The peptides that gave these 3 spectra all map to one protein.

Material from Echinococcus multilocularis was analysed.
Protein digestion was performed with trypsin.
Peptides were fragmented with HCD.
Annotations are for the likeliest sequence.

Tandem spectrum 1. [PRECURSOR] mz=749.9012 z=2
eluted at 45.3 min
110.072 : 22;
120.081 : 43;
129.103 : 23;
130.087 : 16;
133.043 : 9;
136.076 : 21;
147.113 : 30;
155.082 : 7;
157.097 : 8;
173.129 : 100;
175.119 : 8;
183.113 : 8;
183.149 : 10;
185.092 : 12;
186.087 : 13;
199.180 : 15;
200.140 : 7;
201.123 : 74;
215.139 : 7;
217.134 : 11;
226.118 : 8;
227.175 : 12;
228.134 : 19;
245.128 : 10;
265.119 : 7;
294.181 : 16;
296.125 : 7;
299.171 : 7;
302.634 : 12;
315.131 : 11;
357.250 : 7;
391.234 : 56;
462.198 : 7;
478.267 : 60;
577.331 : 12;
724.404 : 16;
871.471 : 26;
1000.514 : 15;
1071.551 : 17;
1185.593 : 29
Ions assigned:
147.11: y1 +K
294.18: y2 +F
391.23: y3 +P
478.27: y4 +S
577.33: y5 +V
724.40: y6 +F
871.47: y7 +F
1000.51: y8 +E
1071.55: y9 +A
1185.59: y10 +N
201.12: b2 +SL
129.10: y1-18
130.09: y1-17
183.11: b2-18
173.13: a2
157.10: int. SP-28
185.09: int. SP
186.09: int. NA
199.18: int. LI-28
200.14: int. IN-28
217.13: int. PF-28
227.18: int. LI
228.13: int. IN
245.13: int. PF
299.17: int. INA
315.13: int. NAE
462.20: int. NAEF
120.08: immonium F
First choice: SLINAEFFVSPFK (prob. 99%)

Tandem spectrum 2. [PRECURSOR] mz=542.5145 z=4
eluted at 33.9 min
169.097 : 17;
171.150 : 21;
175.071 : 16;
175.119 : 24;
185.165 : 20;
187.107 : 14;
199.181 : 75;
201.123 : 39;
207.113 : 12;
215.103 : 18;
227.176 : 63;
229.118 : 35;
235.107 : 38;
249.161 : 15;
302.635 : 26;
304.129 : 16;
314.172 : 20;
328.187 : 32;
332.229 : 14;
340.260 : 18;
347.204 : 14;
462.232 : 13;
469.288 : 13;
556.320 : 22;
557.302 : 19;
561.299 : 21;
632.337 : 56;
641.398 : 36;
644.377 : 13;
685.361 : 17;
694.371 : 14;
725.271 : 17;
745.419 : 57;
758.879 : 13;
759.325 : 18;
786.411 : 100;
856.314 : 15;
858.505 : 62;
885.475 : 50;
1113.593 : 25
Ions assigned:
332.23: y3 +GKK
469.29: y4 +H
556.32: y5 +S
685.36: y6 +E
786.41: y7 +T
885.48: y8 +V
1113.59: y10 +DL
557.30: y10^2+
175.07: b2 +SS
725.27: b7
856.31: b8 +M
304.13: b3-18
314.17: int. VVD
328.19: int. VDL
First choice: SSFSSDNMVVDLVTESHGKK (prob. 99%)
Probably mixed in: LIILAVDATR (2+, m/z 542.84): y1 175.12, b2 227.18, b3 340.26, y3 347.20, y4 462.23, y5 561.30, y6 632.34, y7 745.42, y8 858.51

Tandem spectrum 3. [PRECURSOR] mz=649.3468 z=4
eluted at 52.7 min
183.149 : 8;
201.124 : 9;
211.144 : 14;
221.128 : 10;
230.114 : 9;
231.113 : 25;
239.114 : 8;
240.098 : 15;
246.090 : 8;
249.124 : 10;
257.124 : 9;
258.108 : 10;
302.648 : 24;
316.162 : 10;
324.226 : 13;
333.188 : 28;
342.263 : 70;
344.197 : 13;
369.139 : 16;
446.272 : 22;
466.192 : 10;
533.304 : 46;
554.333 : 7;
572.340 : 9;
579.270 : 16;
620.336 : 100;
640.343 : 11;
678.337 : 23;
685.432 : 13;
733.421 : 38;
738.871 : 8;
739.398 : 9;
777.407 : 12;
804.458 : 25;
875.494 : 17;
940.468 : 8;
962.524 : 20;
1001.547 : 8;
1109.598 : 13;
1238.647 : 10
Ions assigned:
333.19: y3 +SAR
446.27: y4 +I
533.30: y5 +S
620.34: y6 +S
733.42: y7 +L
804.46: y8 +A
875.49: y9 +A
962.52: y10 +S
1109.60: y11 +F
1238.65: y12 +E
249.12: b2 +FT
572.34: b5 +LPL
685.43: b6 +L
1001.55: b9 +MNA
316.16: y3-17
738.87: y14-18^2+
231.11: b2-18
344.20: b3-18
554.33: b5-18
221.13: a2
183.15: int. LP-28
201.12: int. LS
211.14: int. LP
230.11: int. SAA
240.10: int. QE-18
246.09: int. MN
257.12: int. QQ
258.11: int. QE
324.23: int. LPL
First choice: FTLPLLMNAVQQEFSAALSSISAR (prob. 99%)

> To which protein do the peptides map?
Expressed conserved protein (EmuJ_001004600, A0A068YCN6).

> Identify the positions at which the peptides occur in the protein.
SLINAEFFVSPFK (101-113), FTLPLLMNAVQQEFSAALSSISAR (131-154), SSFSSDNMVVDLVTESHGKK (170-189).

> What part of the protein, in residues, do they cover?
The covered part amounts to 57 of 341 residues (17%).